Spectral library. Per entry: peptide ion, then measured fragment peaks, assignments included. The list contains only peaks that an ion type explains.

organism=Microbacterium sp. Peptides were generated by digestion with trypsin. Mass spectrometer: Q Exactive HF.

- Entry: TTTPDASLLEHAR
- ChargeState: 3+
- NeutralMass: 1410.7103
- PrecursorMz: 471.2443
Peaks
102.056(9.9) "imm E", 110.072(17.3) "imm H", 112.087(2.6) "imm R-NH3", 141.066(13.5) "int AS-H2O", 158.093(4.3) "y1-NH3+", 159.077(14.0) "int AS", 171.113(60.4) "int TP-CO", 175.105(43.7) "a2+", 175.120(22.5) "y1+", 185.092(100.0) "b2-H2O+"
187.071(4.1) "int DA", 199.107(22.6) "int TP", 201.124(7.9) "int SL", 203.103(28.5) "b2+", 213.087(51.0) "int PD", 246.156(19.2) "y2+", 256.094(3.2) "int DAS-H2O", 274.103(2.9) "int DAS", 284.125(28.0) "int PDA", 286.139(15.8) "b3-H2O+"
296.124(3.4) "int TPD-H2O", 314.134(10.4) "int TPD", 371.157(4.6) "int PDAS", 383.216(38.8) "y3+", 512.258(42.1) "y4+", 625.341(44.4) "y5+", 738.426(15.1) "y6+", 825.460(26.0) "y7+", 896.499(24.2) "y8+", 1011.527(24.8) "y9+"
END
P(correct): 99%